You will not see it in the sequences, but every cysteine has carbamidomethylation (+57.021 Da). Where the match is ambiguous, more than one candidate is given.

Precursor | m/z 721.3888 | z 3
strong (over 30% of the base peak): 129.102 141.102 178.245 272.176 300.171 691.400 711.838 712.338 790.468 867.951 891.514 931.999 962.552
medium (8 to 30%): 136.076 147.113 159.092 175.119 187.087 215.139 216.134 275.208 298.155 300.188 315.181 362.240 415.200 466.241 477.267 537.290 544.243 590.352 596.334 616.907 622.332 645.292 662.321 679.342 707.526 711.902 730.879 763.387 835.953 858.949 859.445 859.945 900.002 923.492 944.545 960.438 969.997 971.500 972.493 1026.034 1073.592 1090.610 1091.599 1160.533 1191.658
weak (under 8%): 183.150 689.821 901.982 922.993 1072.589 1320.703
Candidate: LWKPLGM(+15.99)ETQATVTLDSKK (confident, 99%)
PTMs: oxidation on M7; Chemical formula: C96H160N24O30S; Calculated mass: 2161.1453 Da; Explained intensity: 68%; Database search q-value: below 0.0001; Measured neutral mass: 2161.145 Da; Stretches of unproven order: L1-W2, P4-M7
Identified fragments:
* 147.113 = y(1)
* 275.208 = y(2)
* 362.240 = y(3)
* 477.267 = y(4)
* 590.352 = y(5)
* 691.400 = y(6)
* 790.468 = y(7)
* 891.514 = y(8)
* 962.552 = y(9)
* 1090.610 = y(10)
* 1191.658 = y(11)
* 596.334 = y(11)^2
* 1320.703 = y(12)
* 867.951 = y(16)^2
* 931.999 = y(17)^2
* 300.171 = b(2)
* 971.500 = b(8)
* 129.102 = y(1)-18
* 944.545 = y(9)-18
* 1073.592 = y(10)-17
* 835.953 = y(16)-64^2
* 858.949 = y(16)-18^2
* 859.445 = y(16)-17^2
* 900.002 = y(17)-64^2
* 922.993 = y(17)-18^2
* 923.492 = y(17)-17^2
* 272.176 = a(2)
* 215.139 = internal-TL
* 216.134 = internal-SK
* 315.181 = internal-WK
* 415.200 = internal-PLGM(+15.99)
* 544.243 = internal-PLGM(+15.99)E
* 645.292 = internal-PLGM(+15.99)ET
* 159.092 = Imm-W
* 859.945 = y(16)-17^2+i

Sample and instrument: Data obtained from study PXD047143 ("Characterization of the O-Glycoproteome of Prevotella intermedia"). The sample was taken from Prevotella intermedia ATCC 25611 = DSM 20706. The peptides come from proteins digested with trypsin. Instrument for these spectra: Orbitrap Fusion Lumos.